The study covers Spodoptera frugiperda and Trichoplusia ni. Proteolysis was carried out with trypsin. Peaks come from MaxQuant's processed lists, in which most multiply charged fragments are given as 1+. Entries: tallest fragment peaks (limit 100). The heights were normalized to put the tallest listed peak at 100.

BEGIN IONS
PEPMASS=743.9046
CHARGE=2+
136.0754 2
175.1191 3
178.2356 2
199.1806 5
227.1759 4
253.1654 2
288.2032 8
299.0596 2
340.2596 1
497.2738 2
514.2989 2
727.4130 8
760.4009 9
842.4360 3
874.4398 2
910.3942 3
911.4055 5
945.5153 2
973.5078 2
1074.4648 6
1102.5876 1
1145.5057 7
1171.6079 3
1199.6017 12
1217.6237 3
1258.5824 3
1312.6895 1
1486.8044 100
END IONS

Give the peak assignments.
ion	m/z
y1	175.1191
y2	288.2032
y4	514.2989
y6	727.4130
y7	842.4360
y9	1102.5876
y10	1217.6237
b6	760.4009
b7	874.4398
b8	973.5078
b10	1199.6017
b11	1312.6895
y4-NH3	497.2738
b2-NH3	253.1654
a8	945.5153
a10	1171.6079
precursor	1486.8044

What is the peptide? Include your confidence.
LRDFIDNVPEIR (confidence 99%)

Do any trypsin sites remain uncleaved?
1 skipped, after R2.